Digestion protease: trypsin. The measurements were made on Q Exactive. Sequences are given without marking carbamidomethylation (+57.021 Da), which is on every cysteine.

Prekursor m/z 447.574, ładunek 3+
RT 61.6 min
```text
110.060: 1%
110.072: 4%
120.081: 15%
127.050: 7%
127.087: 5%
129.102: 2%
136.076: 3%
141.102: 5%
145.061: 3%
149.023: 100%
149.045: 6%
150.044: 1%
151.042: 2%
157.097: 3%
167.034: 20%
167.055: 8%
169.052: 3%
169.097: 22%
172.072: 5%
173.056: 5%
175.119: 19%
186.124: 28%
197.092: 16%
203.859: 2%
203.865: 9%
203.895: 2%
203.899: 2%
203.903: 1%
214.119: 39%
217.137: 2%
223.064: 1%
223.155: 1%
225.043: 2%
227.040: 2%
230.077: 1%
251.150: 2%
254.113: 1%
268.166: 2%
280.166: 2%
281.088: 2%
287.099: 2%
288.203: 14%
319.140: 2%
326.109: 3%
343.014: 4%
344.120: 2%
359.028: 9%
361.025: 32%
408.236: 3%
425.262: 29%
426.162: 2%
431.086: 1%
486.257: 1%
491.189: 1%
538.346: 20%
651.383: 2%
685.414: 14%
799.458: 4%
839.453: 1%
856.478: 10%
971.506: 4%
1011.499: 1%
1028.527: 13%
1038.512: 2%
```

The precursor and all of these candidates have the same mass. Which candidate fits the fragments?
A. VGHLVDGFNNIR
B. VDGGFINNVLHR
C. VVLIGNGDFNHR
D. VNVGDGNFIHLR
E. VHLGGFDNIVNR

D, which is VNVGDGNFIHLR. Per candidate, the matched b and y ions number 3 for A, 2 for B, 1 for C, 11 for D and 1 for E.

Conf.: very high
Assignments:
ion	m/z
immonium H	110.072
immonium F	120.081
VG-CO internal	129.102
GD-CO internal	145.061
VG internal	157.097
GN internal	172.072
GD internal	173.056
y1	175.119
a2	186.124
b2-NH3	197.092
b2	214.119
IH-CO internal	223.155
GDG internal	230.077
IH internal	251.150
DGN internal	287.099
y2	288.203
GNF internal	319.140
GDGN internal	344.120
y3-NH3	408.236
y3	425.262
y8++	486.257
y4	538.346
y5	685.414
y6	799.458
y7-NH3	839.453
y7	856.478
y8	971.506
y9-NH3	1011.499
y9	1028.527